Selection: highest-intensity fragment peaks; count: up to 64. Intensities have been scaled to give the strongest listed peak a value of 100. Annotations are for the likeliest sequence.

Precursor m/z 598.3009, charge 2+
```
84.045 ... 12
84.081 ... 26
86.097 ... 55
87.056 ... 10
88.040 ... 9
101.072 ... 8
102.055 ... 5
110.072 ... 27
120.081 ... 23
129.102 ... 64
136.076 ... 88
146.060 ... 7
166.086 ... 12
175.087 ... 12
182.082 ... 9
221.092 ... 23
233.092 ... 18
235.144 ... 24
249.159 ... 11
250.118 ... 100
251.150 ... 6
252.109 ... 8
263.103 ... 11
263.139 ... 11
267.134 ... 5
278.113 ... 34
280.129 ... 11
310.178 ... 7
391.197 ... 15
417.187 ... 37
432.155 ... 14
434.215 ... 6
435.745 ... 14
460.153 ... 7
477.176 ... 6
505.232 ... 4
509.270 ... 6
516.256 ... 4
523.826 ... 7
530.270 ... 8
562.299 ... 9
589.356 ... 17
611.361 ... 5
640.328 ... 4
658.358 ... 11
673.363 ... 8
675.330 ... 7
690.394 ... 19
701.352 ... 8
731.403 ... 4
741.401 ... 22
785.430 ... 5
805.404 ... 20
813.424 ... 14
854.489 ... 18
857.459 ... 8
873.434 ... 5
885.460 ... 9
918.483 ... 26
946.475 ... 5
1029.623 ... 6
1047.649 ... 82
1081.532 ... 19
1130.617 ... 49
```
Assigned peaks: y1 (166.086) | y2 (280.129) | y3 (417.187) | y4 (530.270) | y5 (658.358) | y6 (805.404) | y7 (918.483) | b2 (278.113) | b3 (391.197) | y2-NH3 (263.103) | y6-CH4SO (741.401) | y7-CH4SO (854.489) | a1 (87.056) | a2 (250.118) | internal IH (251.150) | internal HN (252.109) | imm K-NH3 (84.081) | imm L/I (86.097) | imm H (110.072) | imm F (120.081) | imm Y (136.076)
Top candidate: NYIM[Oxidation]KIHNF
Estimated confidence: firm
Modified residues: oxidation on M4
Chemical formula: C55H82N14O14S
Calculated mass: 1194.5856 Da
Intensity explained: 50%
Backbone bonds with an ion: 7 of 8
Protein's organism: Homo sapiens
Measured neutral mass: 1194.587 Da

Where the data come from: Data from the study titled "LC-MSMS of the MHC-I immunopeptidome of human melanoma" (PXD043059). Species: Homo sapiens. The sample: extract: MHC class I immunoprecipitated peptides. Protease treatment was omitted before the peptides were measured. The experiment used orbitrap as its mass spectrometer.